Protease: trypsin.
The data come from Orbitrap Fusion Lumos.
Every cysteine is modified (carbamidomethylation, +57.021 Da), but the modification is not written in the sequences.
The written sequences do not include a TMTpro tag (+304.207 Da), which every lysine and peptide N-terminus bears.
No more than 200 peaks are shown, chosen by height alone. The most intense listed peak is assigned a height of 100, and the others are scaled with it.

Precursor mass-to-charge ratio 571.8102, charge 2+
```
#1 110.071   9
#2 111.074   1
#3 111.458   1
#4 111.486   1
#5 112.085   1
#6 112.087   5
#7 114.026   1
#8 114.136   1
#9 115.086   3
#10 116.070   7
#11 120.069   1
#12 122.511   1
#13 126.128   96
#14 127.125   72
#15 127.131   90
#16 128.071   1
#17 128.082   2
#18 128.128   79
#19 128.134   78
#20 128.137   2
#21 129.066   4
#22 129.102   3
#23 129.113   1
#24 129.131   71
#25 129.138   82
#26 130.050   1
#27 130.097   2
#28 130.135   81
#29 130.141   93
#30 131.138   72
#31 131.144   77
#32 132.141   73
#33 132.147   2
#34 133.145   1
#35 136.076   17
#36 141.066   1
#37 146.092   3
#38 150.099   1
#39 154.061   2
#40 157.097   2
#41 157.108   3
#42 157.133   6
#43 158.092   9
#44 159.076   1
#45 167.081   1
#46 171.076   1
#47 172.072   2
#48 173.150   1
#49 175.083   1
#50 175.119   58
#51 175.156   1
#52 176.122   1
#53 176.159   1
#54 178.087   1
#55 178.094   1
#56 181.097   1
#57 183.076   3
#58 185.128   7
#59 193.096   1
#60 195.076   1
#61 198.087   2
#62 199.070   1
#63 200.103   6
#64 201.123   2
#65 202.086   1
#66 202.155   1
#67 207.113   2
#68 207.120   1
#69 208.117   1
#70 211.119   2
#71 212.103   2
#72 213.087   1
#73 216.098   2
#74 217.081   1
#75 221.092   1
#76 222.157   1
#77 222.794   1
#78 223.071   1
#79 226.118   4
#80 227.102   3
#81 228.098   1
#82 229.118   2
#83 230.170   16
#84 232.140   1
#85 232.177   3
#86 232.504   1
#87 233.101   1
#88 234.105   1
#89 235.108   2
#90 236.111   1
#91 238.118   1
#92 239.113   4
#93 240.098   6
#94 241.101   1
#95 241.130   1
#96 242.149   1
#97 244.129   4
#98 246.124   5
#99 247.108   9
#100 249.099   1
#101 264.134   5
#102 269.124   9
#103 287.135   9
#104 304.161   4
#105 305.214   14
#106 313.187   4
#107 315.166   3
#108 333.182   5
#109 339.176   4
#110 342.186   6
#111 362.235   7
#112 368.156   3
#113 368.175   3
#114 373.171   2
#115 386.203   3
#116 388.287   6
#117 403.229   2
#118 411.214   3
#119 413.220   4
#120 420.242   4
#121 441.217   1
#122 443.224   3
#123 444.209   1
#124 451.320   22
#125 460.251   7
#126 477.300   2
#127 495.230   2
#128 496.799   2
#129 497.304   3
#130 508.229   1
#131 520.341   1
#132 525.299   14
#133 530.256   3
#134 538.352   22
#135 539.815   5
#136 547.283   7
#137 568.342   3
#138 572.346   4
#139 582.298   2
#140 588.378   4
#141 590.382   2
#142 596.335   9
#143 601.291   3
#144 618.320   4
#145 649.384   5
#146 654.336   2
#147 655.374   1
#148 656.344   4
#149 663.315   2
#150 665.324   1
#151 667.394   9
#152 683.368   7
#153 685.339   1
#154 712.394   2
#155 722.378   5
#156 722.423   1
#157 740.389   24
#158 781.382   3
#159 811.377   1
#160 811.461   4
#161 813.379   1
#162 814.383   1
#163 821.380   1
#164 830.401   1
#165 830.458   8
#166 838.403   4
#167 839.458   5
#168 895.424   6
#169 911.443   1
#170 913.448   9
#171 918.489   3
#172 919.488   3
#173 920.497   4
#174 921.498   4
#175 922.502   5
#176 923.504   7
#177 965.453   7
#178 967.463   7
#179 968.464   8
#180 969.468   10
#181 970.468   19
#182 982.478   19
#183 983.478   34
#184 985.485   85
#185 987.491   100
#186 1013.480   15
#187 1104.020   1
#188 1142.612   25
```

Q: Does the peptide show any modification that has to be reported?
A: No.

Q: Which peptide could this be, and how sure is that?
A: GYASGVER (99%)

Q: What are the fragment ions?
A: 112.087 [immonium R-NH3]; 126.128 [tag reporter]; 127.125 [tag reporter]; 127.131 [tag reporter]; 128.128 [tag reporter]; 128.134 [tag reporter]; 128.137 [tag reporter]; 129.113 [immonium R]; 129.131 [tag reporter]; 129.138 [tag reporter]; 130.135 [tag reporter]; 130.141 [tag reporter]; 131.138 [tag reporter]; 131.144 [tag reporter]; 132.141 [tag reporter]; 132.147 [tag reporter]; 133.145 [tag reporter]; 136.076 [immonium Y]; 157.108 [y1-H2O]; 158.092 [y1-NH3]; 175.119 [y1]; 176.122 [y1 iso1]; 198.087 [ASG-H2O internal]; 216.098 [ASG internal]; 226.118 [SGV-H2O internal]; 244.129 [SGV internal]; 287.135 [y2-NH3]; 304.161 [y2]; 305.214 [whole tag]; 315.166 [ASGV internal]; 362.235 [b1]; 373.171 [SGVE internal]; 386.203 [y3-NH3]; 403.229 [y3]; 443.224 [y4-NH3]; 460.251 [y4]; 497.304 [a2]; 525.299 [b2]; 530.256 [y5-NH3]; 547.283 [y5]; 568.342 [a3]; 596.335 [b3]; 601.291 [y6-NH3]; 618.320 [y6]; 655.374 [a4]; 683.368 [b4]; 712.394 [a5]; 722.378 [b5-H2O]; 740.389 [b5]; 781.382 [y7]; 811.461 [a6]; 839.458 [b6]; 1142.612 [precursor]

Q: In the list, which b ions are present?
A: b1, b2, b3, b4, b5 and b6.

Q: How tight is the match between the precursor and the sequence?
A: theoretical_mz=571.8099; error=+0.5 ppm.

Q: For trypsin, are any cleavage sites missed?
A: No missed cleavages.